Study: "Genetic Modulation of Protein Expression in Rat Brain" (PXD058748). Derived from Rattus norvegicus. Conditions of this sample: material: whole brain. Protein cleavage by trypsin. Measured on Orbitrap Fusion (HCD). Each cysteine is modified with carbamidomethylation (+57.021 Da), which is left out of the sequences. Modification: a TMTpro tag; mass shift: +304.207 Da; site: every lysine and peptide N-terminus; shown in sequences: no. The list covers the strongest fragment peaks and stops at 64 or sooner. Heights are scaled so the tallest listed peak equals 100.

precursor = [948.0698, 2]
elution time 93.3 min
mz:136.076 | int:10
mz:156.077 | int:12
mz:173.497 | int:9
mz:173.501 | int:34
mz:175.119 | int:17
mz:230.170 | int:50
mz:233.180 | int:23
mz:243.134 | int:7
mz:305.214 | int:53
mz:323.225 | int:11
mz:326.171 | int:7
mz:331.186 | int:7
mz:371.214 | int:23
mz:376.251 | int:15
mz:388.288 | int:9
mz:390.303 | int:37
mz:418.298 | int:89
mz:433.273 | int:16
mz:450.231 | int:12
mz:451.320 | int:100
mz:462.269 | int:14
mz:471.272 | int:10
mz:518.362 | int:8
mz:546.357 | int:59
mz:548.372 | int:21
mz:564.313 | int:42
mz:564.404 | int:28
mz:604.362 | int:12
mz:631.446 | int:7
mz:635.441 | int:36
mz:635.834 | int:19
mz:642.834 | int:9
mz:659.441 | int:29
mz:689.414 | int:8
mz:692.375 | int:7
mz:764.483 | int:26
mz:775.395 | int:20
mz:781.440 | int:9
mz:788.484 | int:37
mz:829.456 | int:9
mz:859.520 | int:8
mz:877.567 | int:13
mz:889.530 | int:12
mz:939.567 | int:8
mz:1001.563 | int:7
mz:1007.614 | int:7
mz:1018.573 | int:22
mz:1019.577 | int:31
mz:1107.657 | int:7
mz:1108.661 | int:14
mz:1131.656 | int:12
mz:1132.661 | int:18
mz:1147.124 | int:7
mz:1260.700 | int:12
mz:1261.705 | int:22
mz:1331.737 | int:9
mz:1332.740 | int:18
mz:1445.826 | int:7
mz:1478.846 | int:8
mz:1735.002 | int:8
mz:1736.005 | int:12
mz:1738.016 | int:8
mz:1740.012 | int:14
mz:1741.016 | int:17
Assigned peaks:
451.32: y1
564.40: y2
635.44: y3
764.48: y4
877.57: y5
1107.66: y7
418.30: b1
546.36: b2
659.44: b3
788.48: b4
889.53: b5
1018.57: b6
1131.66: b7
1260.70: b8
1331.74: b9
390.30: a1
518.36: a2
631.45: a3
243.13: internal-LE
305.21: cleaved tag
Top hit: LQLETEIEALK [99%]
Mods: only the fixed ones; Formula: C73[13C]14H149N15[15N]4O26; Monoisotopic mass: 1894.1272 Da; Precursor error: -1.1 ppm; Source protein: Keratin, type I cytoskeletal 18 (Krt18, Q5BJY9); Protein positions: 190-200; Organism: Rattus norvegicus; Neutral mass: 1894.125 Da; Stretches of unproven order: none